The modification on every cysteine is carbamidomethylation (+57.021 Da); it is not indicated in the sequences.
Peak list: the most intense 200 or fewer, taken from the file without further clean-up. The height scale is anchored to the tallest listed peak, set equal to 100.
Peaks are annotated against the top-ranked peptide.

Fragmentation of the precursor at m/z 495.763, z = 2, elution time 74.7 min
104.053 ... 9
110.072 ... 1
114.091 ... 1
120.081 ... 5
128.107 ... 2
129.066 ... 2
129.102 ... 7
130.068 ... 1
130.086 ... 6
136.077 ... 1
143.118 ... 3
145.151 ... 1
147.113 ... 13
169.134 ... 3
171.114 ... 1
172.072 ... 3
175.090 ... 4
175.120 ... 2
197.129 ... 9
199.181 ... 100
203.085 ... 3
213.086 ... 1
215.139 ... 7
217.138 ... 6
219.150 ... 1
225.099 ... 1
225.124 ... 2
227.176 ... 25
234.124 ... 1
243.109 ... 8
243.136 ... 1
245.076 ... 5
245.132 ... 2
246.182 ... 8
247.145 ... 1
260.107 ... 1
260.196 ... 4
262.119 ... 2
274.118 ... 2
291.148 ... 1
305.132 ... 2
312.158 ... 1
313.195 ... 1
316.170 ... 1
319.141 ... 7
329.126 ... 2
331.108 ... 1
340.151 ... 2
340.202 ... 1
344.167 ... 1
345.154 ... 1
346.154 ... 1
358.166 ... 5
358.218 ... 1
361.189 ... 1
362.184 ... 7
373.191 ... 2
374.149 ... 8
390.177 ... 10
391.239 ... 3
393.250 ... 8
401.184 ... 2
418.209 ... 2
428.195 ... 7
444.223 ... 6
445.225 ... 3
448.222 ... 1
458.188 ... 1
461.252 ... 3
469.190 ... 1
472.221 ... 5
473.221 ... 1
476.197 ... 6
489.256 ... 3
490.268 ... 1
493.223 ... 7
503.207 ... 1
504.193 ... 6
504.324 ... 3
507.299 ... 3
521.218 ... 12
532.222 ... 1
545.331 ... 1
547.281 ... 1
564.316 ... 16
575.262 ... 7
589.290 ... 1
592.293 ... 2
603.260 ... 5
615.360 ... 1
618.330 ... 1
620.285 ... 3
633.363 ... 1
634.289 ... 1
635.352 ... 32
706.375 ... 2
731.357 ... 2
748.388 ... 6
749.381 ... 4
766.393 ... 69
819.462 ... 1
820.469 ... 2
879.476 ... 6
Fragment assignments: 104.053 is imm. M; 129.102 is y1-H2O; 130.086 is y1-NH3; 147.113 is y1; 215.139 is a2; 225.124 is b2-H2O; 243.136 is b2; 260.196 is y2; 340.151 is b3-H2O; 358.166 is b3; 391.239 is y3; 469.190 is b4-H2O; 504.324 is y4; 615.360 is y5-H2O; 633.363 is y5; 731.357 is y6-NH3; 748.388 is y6
Putative peptide: EIDELMLK
Chance of being right: 90%
Mods: none
Chemical formula: C43H75N9O15S
Theoretical neutral mass: 989.5103 Da
Explained intensity: 13%
Cleavages seen: 6 of 7
Precursor neutral mass: 989.511 Da
Order not fixed by the main ion series: E1-I2

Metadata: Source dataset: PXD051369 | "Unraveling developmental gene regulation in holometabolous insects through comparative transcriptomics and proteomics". Biological source: Bombyx mori. The peptides come from proteins digested with trypsin. Run on Orbitrap Exploris 480, fragmented with HCD.